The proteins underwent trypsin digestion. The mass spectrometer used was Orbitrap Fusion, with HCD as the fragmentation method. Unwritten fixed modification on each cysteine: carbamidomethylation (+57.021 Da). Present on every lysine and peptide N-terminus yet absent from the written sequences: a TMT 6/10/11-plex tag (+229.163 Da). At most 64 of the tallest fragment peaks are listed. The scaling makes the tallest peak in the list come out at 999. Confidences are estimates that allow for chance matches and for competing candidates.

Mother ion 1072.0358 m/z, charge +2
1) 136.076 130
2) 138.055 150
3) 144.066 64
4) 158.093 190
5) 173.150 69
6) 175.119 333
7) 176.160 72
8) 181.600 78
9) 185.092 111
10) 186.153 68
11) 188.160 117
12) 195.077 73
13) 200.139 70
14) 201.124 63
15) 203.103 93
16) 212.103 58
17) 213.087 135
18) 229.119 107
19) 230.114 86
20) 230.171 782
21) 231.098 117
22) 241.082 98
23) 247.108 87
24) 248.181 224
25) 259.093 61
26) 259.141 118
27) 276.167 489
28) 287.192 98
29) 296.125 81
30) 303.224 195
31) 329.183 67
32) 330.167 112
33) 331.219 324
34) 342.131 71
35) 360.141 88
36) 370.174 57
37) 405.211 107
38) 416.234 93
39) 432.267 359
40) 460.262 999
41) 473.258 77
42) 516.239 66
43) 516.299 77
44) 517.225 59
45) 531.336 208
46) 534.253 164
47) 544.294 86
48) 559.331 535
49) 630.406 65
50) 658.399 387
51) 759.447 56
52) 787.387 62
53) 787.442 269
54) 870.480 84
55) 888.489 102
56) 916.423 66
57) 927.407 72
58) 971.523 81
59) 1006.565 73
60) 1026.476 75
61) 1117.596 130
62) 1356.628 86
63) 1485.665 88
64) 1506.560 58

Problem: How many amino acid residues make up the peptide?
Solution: Its length is 16 residues.

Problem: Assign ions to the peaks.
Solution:
y1	175.119
y2	276.167
y3	405.211
y4	534.253
y7	927.407
y8	1026.476
y11	1356.628
y12	1485.665
b1	331.219
b2	460.262
b3	559.331
b4	658.399
b5	787.442
b6	888.489
b8	1117.596
y1-NH3	158.093
y2-NH3	259.141
y4-H2O	516.239
y4-NH3	517.225
b6-H2O	870.480
b7-H2O	971.523
a1	303.224
a2	432.267
a3	531.336
a4	630.406
a5	759.447
int TT-H2O	185.092
int EV-CO	201.124
int TT	203.103
int TQ-H2O	212.103
int ET-H2O	213.087
int EV	229.119
int TQ	230.114
int ET	231.098
int EE-H2O	241.082
int EE	259.093
int TQV	329.183
int VET	330.167
int TEE-H2O	342.131
int TEE	360.141
Y immonium	136.076
whole tag	230.171

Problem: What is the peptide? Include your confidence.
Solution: TEVVETTQVYTEEETR (confidence 99%)

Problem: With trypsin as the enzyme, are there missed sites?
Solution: It has none.

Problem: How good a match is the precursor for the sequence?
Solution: Theoretical m/z 1072.0338; mass error +1.8 ppm.